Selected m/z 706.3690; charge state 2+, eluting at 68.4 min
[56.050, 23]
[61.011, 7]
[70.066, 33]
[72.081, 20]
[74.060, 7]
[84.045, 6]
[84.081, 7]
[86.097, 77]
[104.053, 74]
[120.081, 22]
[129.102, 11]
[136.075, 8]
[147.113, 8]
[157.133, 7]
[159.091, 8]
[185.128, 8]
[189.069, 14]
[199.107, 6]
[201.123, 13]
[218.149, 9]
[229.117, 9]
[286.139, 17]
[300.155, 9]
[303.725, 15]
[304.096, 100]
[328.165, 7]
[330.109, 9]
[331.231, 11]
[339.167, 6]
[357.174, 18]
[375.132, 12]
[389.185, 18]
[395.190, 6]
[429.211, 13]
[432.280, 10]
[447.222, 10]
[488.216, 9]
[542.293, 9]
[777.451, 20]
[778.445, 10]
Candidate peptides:
#1 MGDLAFPTFTLAK [99%]
Modifications: none; Elemental formula: C66H102N14O18S; Theoretical neutral mass: 1410.7217 Da; Backbone bonds with an ion: 8 of 12; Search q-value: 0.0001; Protein match: Arginine--tRNA ligase (argS, A0ABM9MSD0); Order not shown by the fragments: M1-G2, L4-A5, P7-F9
Identified fragments:
y1	147.11
y2	218.15
y3	331.23
y4	432.28
y7	777.45
b2	189.07
b3	304.10
b5	488.22
y1-H2O	129.10
y2-NH3	201.12
internal LA-CO	157.13
internal LA	185.13
internal PT	199.11
internal DL	229.12
internal GDL	286.14
internal DLA	300.16
internal GDLA	357.17
internal DLAF	447.22
Imm-P	70.07
Imm-T	74.06
Imm-K-NH3	84.08
Imm-L/I	86.10
Imm-M	104.05
Imm-F	120.08

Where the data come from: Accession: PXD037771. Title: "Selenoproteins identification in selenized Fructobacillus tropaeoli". The sample is from Fructobacillus tropaeoli. The sample: strain: CRL 2034; material: cell-free extract; medium: MRSf; time: 24 h growth; extract: size-exclusion chromatography selenium peak fraction, trypsin digest. The sample was digested using trypsin. How were the spectra acquired? On Q Exactive HF, using HCD.